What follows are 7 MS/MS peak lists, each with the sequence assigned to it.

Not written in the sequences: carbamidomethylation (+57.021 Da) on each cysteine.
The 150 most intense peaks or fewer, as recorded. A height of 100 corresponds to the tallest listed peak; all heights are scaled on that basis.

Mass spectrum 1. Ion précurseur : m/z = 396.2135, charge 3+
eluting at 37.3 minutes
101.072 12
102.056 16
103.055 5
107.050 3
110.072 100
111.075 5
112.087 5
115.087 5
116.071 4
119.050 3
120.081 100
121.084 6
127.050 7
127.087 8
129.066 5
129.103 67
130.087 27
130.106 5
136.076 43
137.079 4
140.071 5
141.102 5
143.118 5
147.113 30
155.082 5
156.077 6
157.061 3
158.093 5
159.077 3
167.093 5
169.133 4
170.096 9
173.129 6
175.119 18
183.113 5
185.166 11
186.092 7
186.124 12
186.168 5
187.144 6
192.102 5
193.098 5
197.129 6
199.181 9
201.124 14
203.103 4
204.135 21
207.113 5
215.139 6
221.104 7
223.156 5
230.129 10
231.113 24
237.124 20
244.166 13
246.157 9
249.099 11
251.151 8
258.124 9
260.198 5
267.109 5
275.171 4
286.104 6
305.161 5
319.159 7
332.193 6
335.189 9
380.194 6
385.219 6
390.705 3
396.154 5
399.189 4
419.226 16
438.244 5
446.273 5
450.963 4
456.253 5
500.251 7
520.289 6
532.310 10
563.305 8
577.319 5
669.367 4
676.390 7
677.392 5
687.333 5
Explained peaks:
147.11  y1
204.14  y2
275.17  y3
332.19  y4
419.23  y5
532.31  y6
669.37  y7
335.19  y7^2
456.25  y9^2
129.10  y1-H2O
130.09  y1-NH3
186.12  y2-H2O
390.71  y8-H2O^2
258.12  b2-H2O
500.25  b4-H2O
319.16  b5-H2O^2
101.07  a1
129.07  int. GA
173.13  int. LS-CO
183.11  int. LS-H2O
201.12  int. LS
223.16  int. HL-CO
249.10  int. EH-H2O
251.15  int. HL
267.11  int. EH
380.19  int. LEH
102.06  Imm-E
110.07  Imm-H
120.08  Imm-F
111.08  Imm-H 13C
121.08  Imm-F 13C
130.11  y1-H2O 13C
Ranked matches:
1. QFLEHLSGAGK 99%
Organism: Equus caballus; Observed mass: 1185.619 Da; Order taken from the database: Q1-F2, L3-E4

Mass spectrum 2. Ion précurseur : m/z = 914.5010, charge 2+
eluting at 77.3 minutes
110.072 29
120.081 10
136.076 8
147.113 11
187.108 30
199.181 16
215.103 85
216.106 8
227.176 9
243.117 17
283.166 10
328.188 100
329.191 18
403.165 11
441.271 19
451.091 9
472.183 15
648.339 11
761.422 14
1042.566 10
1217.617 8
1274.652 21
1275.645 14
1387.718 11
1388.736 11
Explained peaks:
147.11  y1
648.34  y5
761.42  y6
1217.62  y12
1274.65  y13
1387.72  y14
215.10  b2
328.19  b3
441.27  b4
187.11  a2
199.18  int. LI-CO
227.18  int. LI
403.17  int. LCE
216.11  b2 13C
329.19  b3 13C
1275.65  y13 13C
Ranked matches:
1. DVLILGGGDGGILCEIVK 90%
Observed mass: 1826.987 Da; Order taken from the database: D1-V2, G7-I12, C14-V17

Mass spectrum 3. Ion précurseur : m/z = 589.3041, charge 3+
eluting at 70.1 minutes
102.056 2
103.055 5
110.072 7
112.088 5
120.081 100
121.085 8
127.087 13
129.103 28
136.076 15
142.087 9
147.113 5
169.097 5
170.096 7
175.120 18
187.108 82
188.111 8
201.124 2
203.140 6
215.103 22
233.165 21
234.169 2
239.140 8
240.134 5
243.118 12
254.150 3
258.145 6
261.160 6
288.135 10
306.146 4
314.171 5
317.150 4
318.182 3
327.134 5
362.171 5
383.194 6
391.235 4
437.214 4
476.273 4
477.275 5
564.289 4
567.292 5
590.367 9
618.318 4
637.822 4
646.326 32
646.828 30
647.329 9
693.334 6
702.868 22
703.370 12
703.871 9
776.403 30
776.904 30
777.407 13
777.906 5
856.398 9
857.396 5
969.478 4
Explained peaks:
175.12  y1
437.21  y6^2
567.29  y8^2
646.33  y10^2
702.87  y11^2
776.40  y12^2
215.10  b2
362.17  b3
564.29  y4-NH3
693.33  y5-NH3
856.40  y6-NH3
969.48  y7-NH3
187.11  a2
233.17  int. FL-CO
261.16  int. FL
288.14  int. GTF-H2O
306.15  int. GTF
318.18  int. FLG
102.06  Imm-E
112.09  Imm-R-NH3
120.08  Imm-F
136.08  Imm-Y
121.09  Imm-F 13C
188.11  a2 13C
234.17  int. FL-CO 13C
646.83  y10^2 13C
647.33  y10^2 13C2
703.37  y11^2 13C
703.87  y11^2 13C2
776.90  y12^2 13C
777.41  y12^2 13C2
777.91  y12^2 13C3
857.40  y6-NH3 13C
Ranked matches:
1. DVFLGTFLYEYSRR 90%
Organism: Equus caballus; Observed mass: 1764.890 Da; Order taken from the database: D1-V2, G5-T6, F7-L8, Y9-R13

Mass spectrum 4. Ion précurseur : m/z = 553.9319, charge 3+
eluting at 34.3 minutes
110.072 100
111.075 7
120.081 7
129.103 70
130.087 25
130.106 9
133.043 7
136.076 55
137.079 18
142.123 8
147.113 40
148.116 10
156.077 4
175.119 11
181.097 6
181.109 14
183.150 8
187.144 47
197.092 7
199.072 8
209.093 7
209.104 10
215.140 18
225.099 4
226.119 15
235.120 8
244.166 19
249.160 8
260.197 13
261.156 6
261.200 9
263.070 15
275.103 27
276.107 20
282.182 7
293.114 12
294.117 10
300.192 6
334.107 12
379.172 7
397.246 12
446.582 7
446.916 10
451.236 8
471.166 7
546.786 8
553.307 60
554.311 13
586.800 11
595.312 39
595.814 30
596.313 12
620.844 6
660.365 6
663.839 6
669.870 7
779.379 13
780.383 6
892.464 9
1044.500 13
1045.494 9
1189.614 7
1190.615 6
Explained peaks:
147.11  y1
261.16  y2
546.79  y9^2
1189.61  y10
595.31  y10^2
663.84  y11^2
263.07  b2
334.11  b3
471.17  b4
129.10  y1-H2O
130.09  y1-NH3
586.80  y10-NH3^2
199.07  b2-CH4SO
110.07  Imm-H
120.08  Imm-F
133.04  Imm-C(cam)
111.08  Imm-H 13C
130.11  y1-H2O 13C
148.12  y1 13C
595.81  y10^2 13C
596.31  y10^2 13C2
1190.62  y10 13C
Ranked matches:
1. M(ox)DAHPPRLFACSNK 90%
Observed mass: 1658.774 Da; Order taken from the database: M1-D2, P6-S12

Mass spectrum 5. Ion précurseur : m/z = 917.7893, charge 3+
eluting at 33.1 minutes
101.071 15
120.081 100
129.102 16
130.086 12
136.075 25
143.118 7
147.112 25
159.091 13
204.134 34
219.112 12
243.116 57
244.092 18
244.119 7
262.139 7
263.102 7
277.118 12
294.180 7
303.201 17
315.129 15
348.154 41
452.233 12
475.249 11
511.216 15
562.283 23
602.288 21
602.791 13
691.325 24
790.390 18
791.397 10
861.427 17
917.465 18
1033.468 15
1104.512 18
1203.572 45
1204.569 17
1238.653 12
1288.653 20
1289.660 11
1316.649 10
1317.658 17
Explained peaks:
147.11  y1
204.13  y2
303.20  y3
475.25  y5
562.28  y6
691.33  y7
790.39  y8
861.43  y9
1104.51  y11
1033.47  b9
1203.57  b11
602.29  b11^2
1316.65  b12
129.10  y1-H2O
130.09  y1-NH3
1288.65  a12
219.11  int. FA
244.09  int. NE
315.13  int. NEA
101.07  Imm-Q
120.08  Imm-F
602.79  b11^2 13C
791.40  y8 13C
1204.57  b11 13C
1289.66  a12 13C
1317.66  b12 13C
Ranked matches:
1. DSQEAQRFALGIFAINEAVESGDVGK 98%
Observed mass: 2750.346 Da; Order taken from the database: D1-A9, L10-G11, F13-I15, N16-E17, G22-D23

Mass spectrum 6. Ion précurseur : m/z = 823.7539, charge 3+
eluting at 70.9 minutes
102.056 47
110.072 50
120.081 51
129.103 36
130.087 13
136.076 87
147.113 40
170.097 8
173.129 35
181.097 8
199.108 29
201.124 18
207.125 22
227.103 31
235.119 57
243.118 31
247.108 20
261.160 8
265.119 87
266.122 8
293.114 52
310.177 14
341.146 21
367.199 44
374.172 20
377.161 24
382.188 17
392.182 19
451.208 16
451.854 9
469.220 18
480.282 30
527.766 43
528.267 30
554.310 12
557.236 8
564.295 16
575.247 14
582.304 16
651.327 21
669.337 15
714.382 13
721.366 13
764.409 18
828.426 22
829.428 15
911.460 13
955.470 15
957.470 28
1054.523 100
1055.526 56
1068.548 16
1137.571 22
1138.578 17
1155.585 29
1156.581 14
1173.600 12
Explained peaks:
147.11  y1
310.18  y2
367.20  y3
480.28  y4
714.38  y6
828.43  y7
957.47  y8
1054.52  y9
527.77  y9^2
293.11  b2
392.18  b3
1173.60  b10
129.10  y1-H2O
130.09  y1-NH3
374.17  b3-H2O
721.37  b6-H2O
955.47  b8-H2O
1068.55  b9-H2O
1155.59  b10-H2O
102.06  a1
265.12  a2
173.13  int. SI-CO
199.11  int. EP-CO
201.12  int. SI
207.13  int. PH-CO
227.10  int. EP
235.12  int. PH
261.16  int. FI
341.15  int. PEN
382.19  int. PHF
469.22  int. PHFS
575.25  int. PENSF
582.30  int. PHFSI
669.34  int. PHFSIS
110.07  Imm-H
120.08  Imm-F
136.08  Imm-Y
266.12  a2 13C
528.27  y9^2 13C
829.43  y7 13C
1055.53  y9 13C
1156.58  b10-H2O 13C
Ranked matches:
1. EYVLPHFSISIEPENSFIGYK 99%
Organism: Equus caballus; Observed mass: 2468.240 Da; Order taken from the database: E1-Y2, L4-S10, I11-E12, S16-F17

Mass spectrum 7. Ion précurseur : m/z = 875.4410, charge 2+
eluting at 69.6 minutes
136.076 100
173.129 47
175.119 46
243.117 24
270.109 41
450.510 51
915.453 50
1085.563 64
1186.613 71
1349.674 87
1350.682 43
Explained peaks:
175.12  y1
915.45  y7
1085.56  y9
1186.61  y10
1349.67  y11
270.11  b3-H2O
136.08  Imm-Y
1350.68  y11 13C
Ranked matches:
1. EASIYTGITLSEYFR 90%
Organism: Equus caballus; Observed mass: 1748.867 Da; Order taken from the database: E1-I4, G7-I8, T9-F14

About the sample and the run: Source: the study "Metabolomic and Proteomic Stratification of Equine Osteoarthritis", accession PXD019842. Sampled organism(s): Equus caballus. Enzyme used for proteolysis: trypsin. Spectrometer: Q Exactive.